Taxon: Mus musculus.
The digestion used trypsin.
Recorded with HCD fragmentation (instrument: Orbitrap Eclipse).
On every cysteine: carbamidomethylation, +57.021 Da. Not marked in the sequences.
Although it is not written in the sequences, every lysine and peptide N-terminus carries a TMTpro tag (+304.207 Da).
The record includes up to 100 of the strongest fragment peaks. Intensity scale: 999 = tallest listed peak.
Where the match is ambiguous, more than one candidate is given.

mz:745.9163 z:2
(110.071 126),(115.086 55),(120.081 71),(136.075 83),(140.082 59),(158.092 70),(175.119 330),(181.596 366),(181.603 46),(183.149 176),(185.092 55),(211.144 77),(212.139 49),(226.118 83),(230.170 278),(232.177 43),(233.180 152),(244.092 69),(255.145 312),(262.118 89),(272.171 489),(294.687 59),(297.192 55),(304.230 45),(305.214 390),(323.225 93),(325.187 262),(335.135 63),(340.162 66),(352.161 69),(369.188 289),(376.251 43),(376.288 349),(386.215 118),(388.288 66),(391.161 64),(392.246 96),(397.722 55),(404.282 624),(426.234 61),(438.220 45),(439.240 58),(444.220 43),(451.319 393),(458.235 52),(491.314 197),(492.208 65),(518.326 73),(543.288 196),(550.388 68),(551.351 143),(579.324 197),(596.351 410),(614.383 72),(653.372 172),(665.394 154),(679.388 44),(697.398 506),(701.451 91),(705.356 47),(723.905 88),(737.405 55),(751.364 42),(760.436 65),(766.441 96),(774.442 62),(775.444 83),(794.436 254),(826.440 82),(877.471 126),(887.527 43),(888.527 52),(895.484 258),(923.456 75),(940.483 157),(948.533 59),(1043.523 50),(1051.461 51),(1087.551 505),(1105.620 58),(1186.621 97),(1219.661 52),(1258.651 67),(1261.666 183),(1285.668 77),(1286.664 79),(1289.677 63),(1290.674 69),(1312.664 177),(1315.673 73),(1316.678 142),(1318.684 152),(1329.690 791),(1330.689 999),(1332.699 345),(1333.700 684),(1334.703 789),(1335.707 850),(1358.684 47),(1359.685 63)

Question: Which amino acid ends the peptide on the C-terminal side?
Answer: R, arginine.

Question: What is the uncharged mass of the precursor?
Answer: 1489.818 Da, from (m/z − 1.00728) × 2.

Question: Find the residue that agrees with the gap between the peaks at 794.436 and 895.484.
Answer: The distance between the peaks is 101.048, which fits the residue mass of threonine (T), 101.048.

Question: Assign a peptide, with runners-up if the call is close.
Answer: VFNETPINPR (prob. 99%)

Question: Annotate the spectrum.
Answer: 175.119 y1 | 272.171 y2 | 386.215 y3 | 596.351 y5 | 697.398 y6 | 826.440 y7 | 940.483 y8 | 1087.551 y9 | 404.282 b1 | 551.351 b2 | 665.394 b3 | 794.436 b4 | 895.484 b5 | 1105.620 b7 | 1219.661 b8 | 158.092 y1-NH3 | 255.145 y2-NH3 | 369.188 y3-NH3 | 579.324 y5-NH3 | 679.388 y6-H2O | 923.456 y8-NH3 | 877.471 b5-H2O | 376.288 a1 | 766.441 a4 | 737.405 p-NH3(2+) | 325.187 int PIN | 391.161 int FNE | 426.234 int TPIN | 492.208 int FNET | 120.081 immonium F | 305.214 cleaved tag

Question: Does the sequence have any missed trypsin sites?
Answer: No site was missed.

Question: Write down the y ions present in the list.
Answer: y1, y2, y3, y5, y6, y7, y8 and y9.

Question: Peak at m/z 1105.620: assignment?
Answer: The ion at m/z 1105.620 is b7, corresponding to the first 7 residues (VFNETPI), charge 1+.